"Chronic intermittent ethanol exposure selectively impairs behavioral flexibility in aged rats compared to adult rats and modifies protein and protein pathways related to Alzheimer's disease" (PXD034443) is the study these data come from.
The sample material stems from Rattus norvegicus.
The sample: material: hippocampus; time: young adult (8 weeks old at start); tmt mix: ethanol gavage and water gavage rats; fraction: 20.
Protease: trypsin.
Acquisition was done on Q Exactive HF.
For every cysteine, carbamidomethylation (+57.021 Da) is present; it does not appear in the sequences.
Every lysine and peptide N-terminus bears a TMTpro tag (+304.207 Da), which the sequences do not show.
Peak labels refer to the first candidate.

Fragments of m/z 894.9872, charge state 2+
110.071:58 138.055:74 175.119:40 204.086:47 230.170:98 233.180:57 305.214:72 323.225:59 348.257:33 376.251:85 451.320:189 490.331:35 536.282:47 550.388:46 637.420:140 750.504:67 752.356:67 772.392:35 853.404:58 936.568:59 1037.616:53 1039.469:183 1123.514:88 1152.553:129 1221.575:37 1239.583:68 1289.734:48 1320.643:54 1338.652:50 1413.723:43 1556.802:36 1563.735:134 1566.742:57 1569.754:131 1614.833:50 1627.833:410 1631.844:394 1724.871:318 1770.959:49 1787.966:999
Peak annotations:
- 305.214: tag ion
- 348.257: a1
- 376.251: b1
- 451.320: y1
- 536.282: b2
- 550.388: y2
- 637.420: y3
- 750.504: y4
- 752.356: b4
- 853.404: b5
- 936.568: y6
- 1037.616: y7
- 1039.469: b7
- 1152.553: b8
- 1221.575: b9-H2O
- 1239.583: b9
- 1320.643: b10-H2O
- 1338.652: b10
- 1413.723: y10
Likeliest peptide: ACSETGEISVK
Confidence: high, 99%
Modifications: only the fixed ones
Elemental formula: C63[13C]14H131N15[15N]4O26S
Calculated monoisotopic mass: 1787.9584 Da
Intensity explained: 32%
Bond coverage: 8 of 10
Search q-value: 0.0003
Neutral mass: 1787.960 Da